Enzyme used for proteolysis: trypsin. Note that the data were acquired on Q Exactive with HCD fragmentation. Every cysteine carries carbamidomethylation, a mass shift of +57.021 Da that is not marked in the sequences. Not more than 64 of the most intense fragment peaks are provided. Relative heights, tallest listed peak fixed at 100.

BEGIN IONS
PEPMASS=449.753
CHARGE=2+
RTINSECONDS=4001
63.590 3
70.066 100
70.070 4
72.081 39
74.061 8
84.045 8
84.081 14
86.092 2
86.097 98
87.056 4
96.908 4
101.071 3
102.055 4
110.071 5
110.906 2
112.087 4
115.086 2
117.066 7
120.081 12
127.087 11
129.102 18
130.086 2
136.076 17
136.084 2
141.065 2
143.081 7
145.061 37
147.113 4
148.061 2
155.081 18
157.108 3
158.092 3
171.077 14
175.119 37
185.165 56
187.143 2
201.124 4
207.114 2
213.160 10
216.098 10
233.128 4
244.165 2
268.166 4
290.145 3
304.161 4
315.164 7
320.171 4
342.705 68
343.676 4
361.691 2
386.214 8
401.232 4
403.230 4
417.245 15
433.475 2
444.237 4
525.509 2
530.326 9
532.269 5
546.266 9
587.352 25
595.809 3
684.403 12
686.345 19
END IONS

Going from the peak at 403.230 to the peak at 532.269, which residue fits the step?
The step is 129.039; glutamate (E) has residue mass 129.043 and matches it.

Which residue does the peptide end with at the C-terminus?
Arginine, symbol R.

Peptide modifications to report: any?
No reportable modification.

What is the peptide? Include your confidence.
LVGPEVER (0.99)

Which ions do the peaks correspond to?
70.066 [immonium P]; 72.081 [immonium V]; 84.045 [immonium E-H2O]; 86.097 [immonium L/I]; 102.055 [immonium E]; 112.087 [immonium R-NH3]; 127.087 [int. GP-CO]; 155.081 [int. GP]; 157.108 [y1-H2O]; 158.092 [y1-NH3]; 175.119 [y1]; 185.165 [a2]; 213.160 [b2]; 304.161 [y2]; 315.164 [y5++]; 343.676 [y6++]; 403.230 [y3]; 532.269 [y4]; 686.345 [y6]

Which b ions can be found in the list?
b2.

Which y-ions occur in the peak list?
y1, y2, y3, y4, y5 and y6.

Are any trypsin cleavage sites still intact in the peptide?
Count: 0.

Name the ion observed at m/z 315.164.
That peak, m/z 315.164, is y5++: the last 5 residues (PEVER), charge 2+.